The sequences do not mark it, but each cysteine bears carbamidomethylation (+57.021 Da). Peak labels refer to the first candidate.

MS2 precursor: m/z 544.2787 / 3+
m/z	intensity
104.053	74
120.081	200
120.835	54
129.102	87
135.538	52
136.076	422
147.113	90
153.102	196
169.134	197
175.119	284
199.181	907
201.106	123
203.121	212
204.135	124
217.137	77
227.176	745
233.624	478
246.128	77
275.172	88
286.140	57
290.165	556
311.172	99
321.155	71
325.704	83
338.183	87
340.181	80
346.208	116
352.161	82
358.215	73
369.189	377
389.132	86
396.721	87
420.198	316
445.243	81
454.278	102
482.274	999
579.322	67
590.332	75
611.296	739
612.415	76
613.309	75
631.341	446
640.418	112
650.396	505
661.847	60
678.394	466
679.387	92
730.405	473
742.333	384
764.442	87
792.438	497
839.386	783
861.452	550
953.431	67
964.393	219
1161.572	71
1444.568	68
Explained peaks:
175.12,y1 +R
338.18,y2 +Y
611.30,y4 +CI
742.33,y5 +M
839.39,y6 +P
420.20,y6^2
953.43,y7 +N
369.19,b3 +PRD
482.27,b4 +I
579.32,b5 +P
290.17,b5^2
678.39,b6 +V
792.44,b7 +N
396.72,b7^2
445.24,b8^2 +P
321.16,y2-NH3
352.16,b3-NH3
454.28,a4
650.40,a6
764.44,a7
311.17,int. PVN
389.13,int. PMC
104.05,imm M
136.08,imm Y
Peptide call: PRDIPVNPMCIYR (prob. 0.99)
Formula: C71H115N21O19S2
Theoretical neutral mass: 1629.8120 Da
Mass error: +1.4 ppm
Cleavages seen: 9 of 12
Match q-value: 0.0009
Source protein: Antithrombin-III (SERPINC1, P41361)
Protein positions: 45-57
Species: Bos taurus
Neutral mass: 1629.814 Da

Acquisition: Species listed for the study: Homo sapiens and Mus musculus. The study profiles the proteome of exosomes and exomeres from cancer cell lines, tissue explants, plasma and other bodily fluids to find pan-exosome markers and cancer-specific exosomal protein biomarkers. Experimental condition: strain: AsPC-1 (pancreatic cancer cell line); material: exosomes from cell culture supernatant; extract: sequential ultracentrifugation, tryptic digest. The protein sample was treated with trypsin for digestion. Dissociation method: HCD.